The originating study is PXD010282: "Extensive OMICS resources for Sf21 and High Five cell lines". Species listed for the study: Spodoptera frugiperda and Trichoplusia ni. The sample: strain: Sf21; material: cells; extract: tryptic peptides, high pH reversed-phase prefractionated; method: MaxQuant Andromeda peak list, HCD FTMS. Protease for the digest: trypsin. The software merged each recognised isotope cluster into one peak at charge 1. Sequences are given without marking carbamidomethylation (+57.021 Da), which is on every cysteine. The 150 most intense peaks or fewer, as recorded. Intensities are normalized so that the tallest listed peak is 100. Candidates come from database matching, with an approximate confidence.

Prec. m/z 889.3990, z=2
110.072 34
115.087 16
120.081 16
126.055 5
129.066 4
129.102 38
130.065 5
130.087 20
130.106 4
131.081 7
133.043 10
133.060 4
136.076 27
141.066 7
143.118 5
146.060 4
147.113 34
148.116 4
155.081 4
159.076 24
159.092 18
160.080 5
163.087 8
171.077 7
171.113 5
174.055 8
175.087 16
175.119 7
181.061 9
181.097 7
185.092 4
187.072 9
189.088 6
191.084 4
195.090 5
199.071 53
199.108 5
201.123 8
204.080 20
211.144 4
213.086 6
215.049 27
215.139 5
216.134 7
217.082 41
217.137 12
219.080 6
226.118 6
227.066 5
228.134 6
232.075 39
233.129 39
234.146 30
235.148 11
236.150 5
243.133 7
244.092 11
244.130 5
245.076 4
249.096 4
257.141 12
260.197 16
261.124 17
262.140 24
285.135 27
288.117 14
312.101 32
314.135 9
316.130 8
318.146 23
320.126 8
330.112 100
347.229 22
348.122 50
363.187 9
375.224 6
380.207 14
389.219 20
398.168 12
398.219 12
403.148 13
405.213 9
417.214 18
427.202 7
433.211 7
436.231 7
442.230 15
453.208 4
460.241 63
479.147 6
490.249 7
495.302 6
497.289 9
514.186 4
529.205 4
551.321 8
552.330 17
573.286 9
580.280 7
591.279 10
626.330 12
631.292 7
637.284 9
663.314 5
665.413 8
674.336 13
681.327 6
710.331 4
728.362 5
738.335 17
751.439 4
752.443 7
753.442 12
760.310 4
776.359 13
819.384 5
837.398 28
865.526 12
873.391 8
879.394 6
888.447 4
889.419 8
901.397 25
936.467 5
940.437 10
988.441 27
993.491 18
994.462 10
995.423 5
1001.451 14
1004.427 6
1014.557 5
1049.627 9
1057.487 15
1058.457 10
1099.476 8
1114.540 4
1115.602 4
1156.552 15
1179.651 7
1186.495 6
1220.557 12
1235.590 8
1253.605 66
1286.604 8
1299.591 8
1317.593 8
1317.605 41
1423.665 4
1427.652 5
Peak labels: 147.113 y1 | 260.197 y2 | 375.224 y3 | 490.249 y4 | 637.284 y5 | 738.335 y6 | 901.397 y7 | 1057.487 y9 | 1220.557 y10 | 1317.605 y11 | 217.082 b2 | 348.122 b3 | 129.102 y1-H2O | 130.087 y1-NH3 | 573.286 y5-CH4SO | 674.336 y6-CH4SO | 837.398 y7-CH4SO | 936.467 y8-CH4SO | 993.491 y9-CH4SO | 1156.552 y10-CH4SO | 1253.605 y11-CH4SO | 1299.591 y11-H2O | 199.071 b2-H2O | 330.112 b3-H2O | 189.088 a2 | 320.126 a3 | 318.146 PYG internal | 417.214 PYGV internal | 479.147 TM[+15.9949]DD internal | 580.280 PYGVY internal | 681.327 PYGVYT internal | 136.076 imm(Y) | 130.106 y1-H2O M+1 | 148.116 y1 M+1
Putative peptide: ESMLPYGVYTM[+15.9949]DDLK
How sure: fairly high
PTMs: oxidation on M11
Molecular formula: C78H120N16O27S2
Precursor mass error: -6.5 ppm
Bond coverage: 12 of 14
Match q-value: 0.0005
Measured neutral mass: 1776.783 Da
Order not fixed by the main ion series: E1-S2, G7-V8